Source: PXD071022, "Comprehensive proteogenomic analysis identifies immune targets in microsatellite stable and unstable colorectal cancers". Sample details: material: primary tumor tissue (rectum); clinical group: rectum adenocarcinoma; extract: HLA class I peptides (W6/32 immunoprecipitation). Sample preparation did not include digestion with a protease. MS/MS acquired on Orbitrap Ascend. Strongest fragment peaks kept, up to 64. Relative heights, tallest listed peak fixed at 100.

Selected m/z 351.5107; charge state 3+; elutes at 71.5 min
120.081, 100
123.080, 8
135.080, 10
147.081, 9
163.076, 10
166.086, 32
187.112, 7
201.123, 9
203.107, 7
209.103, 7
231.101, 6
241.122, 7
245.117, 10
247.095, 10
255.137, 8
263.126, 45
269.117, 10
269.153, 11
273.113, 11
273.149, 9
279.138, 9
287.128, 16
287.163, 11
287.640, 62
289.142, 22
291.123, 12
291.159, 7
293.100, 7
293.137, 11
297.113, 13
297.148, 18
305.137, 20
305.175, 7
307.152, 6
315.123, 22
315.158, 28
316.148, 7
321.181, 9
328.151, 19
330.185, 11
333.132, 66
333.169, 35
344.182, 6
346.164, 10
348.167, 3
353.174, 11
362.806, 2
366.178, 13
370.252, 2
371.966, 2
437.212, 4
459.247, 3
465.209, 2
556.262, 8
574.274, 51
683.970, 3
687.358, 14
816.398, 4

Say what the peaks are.
y1 +F: 166.086
b2 +HA: 209.103
b3 +H: 346.164
b4 +L: 459.247
b5 +D: 574.274
b5(2+): 287.640
b6 +I: 687.358
b6(2+): 344.182
b7 +E: 816.398
b3-H2O: 328.151
b5-H2O: 556.262
HLD internal: 366.178
AHLD internal: 437.212
imm(F): 120.081

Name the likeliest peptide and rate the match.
{"HAHLDIEAF": 0.99}

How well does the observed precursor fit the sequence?
The calculated m/z comes out at 351.5102, for an error of +1.5 ppm.

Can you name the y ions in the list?
y1.